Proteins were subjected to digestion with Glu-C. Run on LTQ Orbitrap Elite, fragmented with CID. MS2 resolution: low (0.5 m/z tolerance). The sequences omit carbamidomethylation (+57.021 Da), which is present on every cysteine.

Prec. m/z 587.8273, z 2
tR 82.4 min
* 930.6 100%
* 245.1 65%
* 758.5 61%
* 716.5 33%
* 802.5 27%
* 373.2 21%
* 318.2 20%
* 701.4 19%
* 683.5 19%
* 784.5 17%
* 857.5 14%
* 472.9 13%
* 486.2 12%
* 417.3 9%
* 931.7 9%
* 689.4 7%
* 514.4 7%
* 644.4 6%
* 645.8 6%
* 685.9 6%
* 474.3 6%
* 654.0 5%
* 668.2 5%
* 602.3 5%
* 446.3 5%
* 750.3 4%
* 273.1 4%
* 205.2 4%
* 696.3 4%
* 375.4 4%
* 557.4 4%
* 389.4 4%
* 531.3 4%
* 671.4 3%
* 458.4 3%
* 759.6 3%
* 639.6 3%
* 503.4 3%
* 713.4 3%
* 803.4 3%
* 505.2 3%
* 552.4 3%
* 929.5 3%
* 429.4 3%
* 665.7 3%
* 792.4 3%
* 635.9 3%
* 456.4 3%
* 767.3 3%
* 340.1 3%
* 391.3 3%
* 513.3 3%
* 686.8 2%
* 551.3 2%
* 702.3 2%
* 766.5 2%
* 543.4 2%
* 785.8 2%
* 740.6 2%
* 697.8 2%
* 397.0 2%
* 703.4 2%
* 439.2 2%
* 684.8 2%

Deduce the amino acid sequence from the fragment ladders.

The precursor m/z of 587.8273 at charge 2+ translates to a neutral mass of 1173.640 Da.

y ions, from the C-terminus, starting at water plus a proton (19.018):
y2 245.1: +226.1 = possibly E + P, or L/I + L/I (order not shown)
y3 373.2: +128.1 = K/Q
y? 644.4: +271.2 = possibly D + R (order not shown)
y? 701.4: +57.0 = G
y? 758.5: +57.1 = G
y? 857.5: +99.0 = V
Last y ion to MH+: 317.1 = possibly M + W (order not shown)

b series, reading in from the N-terminus, initial value a proton (1.007):
b2 205.2: +204.2 = possibly F + G, or G + M(+15.99) (order not shown)
b3 318.2: +113.0 = L/I
b4 417.3: +99.1 = V
b5 474.3: +57.0 = G
b6 531.3: +57.0 = G
b7 602.3: +71.0 = A
b8 689.4: +87.1 = S
b9 802.5: +113.1 = L/I
b10 930.6: +128.1 = K/Q
Remaining mass between the last b ion and MH+ - H2O: 226.0 = possibly E + P, or L/I + L/I (order not shown)

Reading, N- to C-terminus: <204.2>LVGGASL(K/Q)<226.1> (unresolved stretches are given as masses). L = Leu or Ile.

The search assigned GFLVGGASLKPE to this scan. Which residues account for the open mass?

GF weighs 204.090, for the gap of 204.2.
PE weighs 226.095, for the gap of 226.1.
Whole peptide: calculated 1173.639 Da, measured 1173.640.

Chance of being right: 0.99
Marked peaks: 930.6 = b10 | 245.1 = y2 | 758.5 = y8 | 802.5 = b9 | 373.2 = y3 | 318.2 = b3 | 701.4 = y7 | 683.5 = y7-H2O | 784.5 = b9-H2O | 857.5 = y9 | 486.2 = y4 or y10++ | 417.3 = b4 | 931.7 = b10 iso1 | 689.4 = b8 | 644.4 = y6 | 474.3 = b5 | 602.3 = b7 | 446.3 = a5 | 205.2 = b2 | 531.3 = b6 | 671.4 = b8-H2O | 759.6 = y8 iso1 | 803.4 = b9 iso1 | 456.4 = b5-H2O | 513.3 = b6-H2O | 702.3 = y7 iso1